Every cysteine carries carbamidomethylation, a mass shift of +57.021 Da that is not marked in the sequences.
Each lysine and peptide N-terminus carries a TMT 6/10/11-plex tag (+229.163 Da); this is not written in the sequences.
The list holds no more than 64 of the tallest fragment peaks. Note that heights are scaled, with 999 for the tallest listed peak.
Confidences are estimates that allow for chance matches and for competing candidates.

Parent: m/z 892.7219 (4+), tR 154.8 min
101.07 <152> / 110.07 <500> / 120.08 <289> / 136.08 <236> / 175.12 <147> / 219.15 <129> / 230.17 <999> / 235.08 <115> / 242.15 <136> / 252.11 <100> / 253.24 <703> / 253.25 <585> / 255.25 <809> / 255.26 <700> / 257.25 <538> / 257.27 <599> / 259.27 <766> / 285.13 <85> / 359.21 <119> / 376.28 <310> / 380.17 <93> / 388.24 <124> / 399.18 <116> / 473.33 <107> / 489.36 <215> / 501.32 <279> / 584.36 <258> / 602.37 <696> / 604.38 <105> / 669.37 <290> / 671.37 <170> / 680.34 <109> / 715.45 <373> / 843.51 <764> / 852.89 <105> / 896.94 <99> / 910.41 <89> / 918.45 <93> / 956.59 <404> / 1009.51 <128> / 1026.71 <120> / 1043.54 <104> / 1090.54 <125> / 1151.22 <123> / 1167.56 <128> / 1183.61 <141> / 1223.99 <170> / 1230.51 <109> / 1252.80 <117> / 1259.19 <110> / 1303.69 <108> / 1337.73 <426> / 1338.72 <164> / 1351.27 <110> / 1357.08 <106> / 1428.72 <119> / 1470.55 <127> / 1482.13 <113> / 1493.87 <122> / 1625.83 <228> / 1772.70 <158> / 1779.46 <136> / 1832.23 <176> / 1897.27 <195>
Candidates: {"SALTIQLIQNHFVEEYDPTIEDSYRK": "90%"}
Elemental formula: C155[13C]8H253N37[15N]2O50
Calculated mass: 3566.8663 Da
Organism: Mytilus galloprovincialis
Neutral mass: 3566.858 Da
Order taken from the database: S1-A2, I8-D17, P18-R25
Assignments: 101.07 -> imm Q, 110.07 -> imm H, 120.08 -> imm F, 136.08 -> imm Y, 230.17 -> whole tag, 376.28 -> y1, 380.17 -> internal QNH, 388.24 -> b2, 399.18 -> internal NHF, 473.33 -> a3, 501.32 -> b3, 584.36 -> b4-H2O, 602.37 -> b4, 669.37 -> y9²⁺, 715.45 -> b5, 843.51 -> b6, 956.59 -> b7, 1009.51 -> y6-NH3, 1337.73 -> y9, 1428.72 -> b23-NH3²⁺

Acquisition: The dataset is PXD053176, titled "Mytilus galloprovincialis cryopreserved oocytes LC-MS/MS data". The sample material stems from Mytilus galloprovincialis. Experimental condition: material: oocytes; multiplexed conditions: seawater control, DMSO 1.5 M, ethylene glycol 1.5 M, each cryoprotectant with flash freezing or monitored slow freezing; fraction: 5. Proteins were subjected to digestion with trypsin. Recorded on LTQ Orbitrap Elite.